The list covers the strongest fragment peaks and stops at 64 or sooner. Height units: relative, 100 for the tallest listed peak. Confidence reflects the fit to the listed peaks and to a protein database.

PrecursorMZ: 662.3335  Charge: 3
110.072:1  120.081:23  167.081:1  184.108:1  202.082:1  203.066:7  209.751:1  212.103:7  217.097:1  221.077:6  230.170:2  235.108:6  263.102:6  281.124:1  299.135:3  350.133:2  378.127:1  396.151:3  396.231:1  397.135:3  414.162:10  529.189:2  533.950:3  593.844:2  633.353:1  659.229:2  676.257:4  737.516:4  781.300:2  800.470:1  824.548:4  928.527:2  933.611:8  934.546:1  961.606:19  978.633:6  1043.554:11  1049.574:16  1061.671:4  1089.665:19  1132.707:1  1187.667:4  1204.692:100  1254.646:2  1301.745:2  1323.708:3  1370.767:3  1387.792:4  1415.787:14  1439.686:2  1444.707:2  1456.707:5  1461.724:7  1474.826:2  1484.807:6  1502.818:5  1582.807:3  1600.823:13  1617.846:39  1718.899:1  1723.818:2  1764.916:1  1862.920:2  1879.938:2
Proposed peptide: [TMTpro]-K[TMTpro]SHQDPNSDFDS 99%
PTMs: a TMTpro tag on the N-terminus and a TMTpro tag on K1; Chemical formula: C72[13C]14H131N19[15N]4O30; Calculated mass: 1983.9783 Da; Error: +0.2 ppm; Source protein: 17-beta-hydroxysteroid dehydrogenase 14 (LOC103058978, A0A9F2WI73); Taxon: Python bivittatus; Neutral mass: 1983.979 Da
Fragment matches: imm H (110.07), imm F (120.08), int PN-28 (184.11), int NS (202.08), y2-18 (203.07), int PN (212.10), y2 (221.08), int DF-28 (235.11), int DF (263.10), int PNS-18 (281.12), int PNS (299.14), y3-18 (350.13), int DFD (378.13), int DPNS (414.16), b5-18^2 (593.84), int PNSDFD (676.26), b1 (737.52), y7 (781.30), b2 (824.55), a3 (933.61), b3 (961.61), a4 (1061.67), b4 (1089.67), b5-17 (1187.67), b5 (1204.69), b6 (1301.75), a7 (1387.79), b7 (1415.79), a8 (1474.83), b8-18 (1484.81), b8 (1502.82), b9-17 (1600.82), b9 (1617.85), b10 (1764.92), b11-17 (1862.92), b11 (1879.94)

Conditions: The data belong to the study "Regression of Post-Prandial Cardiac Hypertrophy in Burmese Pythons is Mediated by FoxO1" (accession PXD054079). Sample: Python bivittatus. Proteolysis was carried out with trypsin. MS/MS acquired on Q Exactive HF-X. Fragment m/z values are singly charged equivalents where a charge could be assigned, and as recorded otherwise.